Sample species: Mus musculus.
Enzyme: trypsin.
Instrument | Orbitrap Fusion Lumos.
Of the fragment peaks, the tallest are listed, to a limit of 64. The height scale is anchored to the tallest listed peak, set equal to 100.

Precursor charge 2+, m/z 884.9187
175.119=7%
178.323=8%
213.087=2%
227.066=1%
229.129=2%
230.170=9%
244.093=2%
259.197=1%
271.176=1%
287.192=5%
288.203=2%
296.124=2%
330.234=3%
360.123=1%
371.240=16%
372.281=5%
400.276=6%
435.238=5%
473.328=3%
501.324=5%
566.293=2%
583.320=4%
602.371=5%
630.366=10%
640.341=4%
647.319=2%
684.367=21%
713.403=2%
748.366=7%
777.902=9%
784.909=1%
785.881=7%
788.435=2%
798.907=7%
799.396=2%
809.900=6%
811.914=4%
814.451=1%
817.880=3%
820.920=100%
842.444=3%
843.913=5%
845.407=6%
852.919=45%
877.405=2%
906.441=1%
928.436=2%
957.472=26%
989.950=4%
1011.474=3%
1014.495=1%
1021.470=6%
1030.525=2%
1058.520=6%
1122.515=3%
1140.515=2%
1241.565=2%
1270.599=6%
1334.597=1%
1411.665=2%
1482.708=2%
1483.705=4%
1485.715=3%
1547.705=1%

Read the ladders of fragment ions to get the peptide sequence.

A precursor at m/z 884.9187 with charge 2+ means a neutral mass of 1767.823 Da.

y series | from C-terminus | start H2O + H+ (19.018):
y1 175.119: +156.101 = R
y2 288.203: +113.084 = L/I
y3 435.238: +147.035 = M(+15.99)
y5 647.319: +212.081 = a gap (could be D + P, in either order)
y6 748.366: +101.047 = T
MH+ - last y ion: 1020.46 = an open gap

b series (read from the N-terminus; start 1.007, a proton):
b1 287.192: +286.185 = G with the terminal +229.16
b2 400.276: +113.084 = L/I
b3 501.324: +101.048 = T
b4 630.366: +129.042 = E
b6 906.441: +276.075 = a gap (could be E + M(+15.99), in either order)
b7 1021.470: +115.029 = D
b8 1122.515: +101.045 = T
b10 1334.597: +212.082 = a gap (could be D + P, in either order)
End of the b ladder to MH+ - H2O: 416.22 = an open gap

That gives [TMT6plex]-GLTE[gap 276.075]DT[gap 212.082]M[Oxidation]LR; these steps do not settle the rest. L stands for leucine or isoleucine, which have the same mass.

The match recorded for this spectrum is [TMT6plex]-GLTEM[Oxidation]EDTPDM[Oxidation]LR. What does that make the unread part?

- M[Oxidation]E: calculated 276.078, observed 276.075
- PD: calculated 212.080, observed 212.082
The whole peptide comes to 1767.822 Da, against 1767.823 measured.

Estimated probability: 99%
Peak identities: 175.12 (y1), 288.20 (y2), 435.24 (y3), 647.32 (y5), 748.37 (y6), 287.19 (b1), 400.28 (b2), 501.32 (b3), 630.37 (b4), 906.44 (b6), 1021.47 (b7), 1122.52 (b8), 1334.60 (b10), 271.18 (y2-NH3), 371.24 (y3-CH4SO), 583.32 (y5-CH4SO), 684.37 (y6-CH4SO), 799.40 (y7-CH4SO), 928.44 (y8-CH4SO), 713.40 (b5-CH4SO), 842.44 (b6-CH4SO), 957.47 (b7-CH4SO), 1058.52 (b8-CH4SO), 1270.60 (b10-CH4SO), 259.20 (a1), 372.28 (a2), 473.33 (a3), 602.37 (a4), 852.92 (parent-CH4SO^2), 230.17 (whole tag)